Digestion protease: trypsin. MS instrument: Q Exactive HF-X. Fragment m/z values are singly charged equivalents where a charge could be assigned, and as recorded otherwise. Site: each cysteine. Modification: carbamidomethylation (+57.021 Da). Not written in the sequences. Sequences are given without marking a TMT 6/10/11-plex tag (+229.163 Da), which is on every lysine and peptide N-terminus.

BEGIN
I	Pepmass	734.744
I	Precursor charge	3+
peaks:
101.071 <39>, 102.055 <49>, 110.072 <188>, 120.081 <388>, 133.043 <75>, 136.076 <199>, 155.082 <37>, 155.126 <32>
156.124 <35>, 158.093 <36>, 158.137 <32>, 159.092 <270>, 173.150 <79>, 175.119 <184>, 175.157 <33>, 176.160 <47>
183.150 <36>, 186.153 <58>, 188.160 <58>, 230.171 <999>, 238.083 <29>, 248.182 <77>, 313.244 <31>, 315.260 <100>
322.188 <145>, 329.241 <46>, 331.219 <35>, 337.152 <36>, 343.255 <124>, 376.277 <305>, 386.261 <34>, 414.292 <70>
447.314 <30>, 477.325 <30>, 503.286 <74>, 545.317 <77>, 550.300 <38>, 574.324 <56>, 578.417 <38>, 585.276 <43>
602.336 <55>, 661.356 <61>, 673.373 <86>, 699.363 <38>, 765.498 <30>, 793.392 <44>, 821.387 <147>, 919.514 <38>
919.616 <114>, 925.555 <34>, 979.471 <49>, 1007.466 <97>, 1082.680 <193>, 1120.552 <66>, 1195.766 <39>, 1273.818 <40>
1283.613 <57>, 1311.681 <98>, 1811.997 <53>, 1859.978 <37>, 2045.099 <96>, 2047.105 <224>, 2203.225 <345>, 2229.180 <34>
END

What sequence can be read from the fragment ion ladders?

The neutral mass is 2201.210 Da for the 3+ precursor at m/z 734.744.

y ladder, read from the C-terminal end, beginning with water plus a proton (19.018):
y1 376.277: +357.259 = K(+229.16)
y3 919.616: +543.339 = maybe K(+229.16) + W; order not shown
y4 1082.680: +163.064 = Y
y5 1195.766: +113.086 = L/I
y 1859.978: +664.212 = a stretch of undetermined residues
Subtract the last y ion from the whole peptide (MH+): 342.24 = L/I with the terminal +229.16

b series | from N-terminus | start H+ (1.007):
b1 343.255: +342.248 = L/I with the terminal +229.16
b2 503.286: +160.031 = C(+57.02)
b3 574.324: +71.038 = A
b4 661.356: +87.032 = S
b5 821.387: +160.031 = C(+57.02)
b6 1007.466: +186.079 = W
b7 1120.552: +113.086 = L/I
b8 1283.613: +163.061 = Y
MH+ - H2O - last b ion: 900.59 = a stretch of undetermined residues

Result: LCASCWLY[543.339]K, incomplete where a mass is shown. Any L could be I.

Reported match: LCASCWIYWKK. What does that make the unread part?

Gap 543.339 -> WK[TMT6plex] (543.337)
Total: 2201.210 Da calculated, 2201.210 Da from the precursor.

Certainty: 0.99
Ion assignments: 230.17: tag ion, 376.28: y_1+, 159.09: immonium W, 136.08: immonium Y, 1082.68: y_4+, 821.39: b_5+, 343.26: b_1+, 919.62: y_3+, 315.26: a_1+, 1007.47: b_6+, 133.04: immonium C(cam), 503.29: b_2+, 1120.55: b_7+, 661.36: b_4+, 1283.61: b_8+, 574.32: b_3+, 979.47: a_6+, 793.39: a_5+, 1195.77: y_5+, 1859.98: y_10+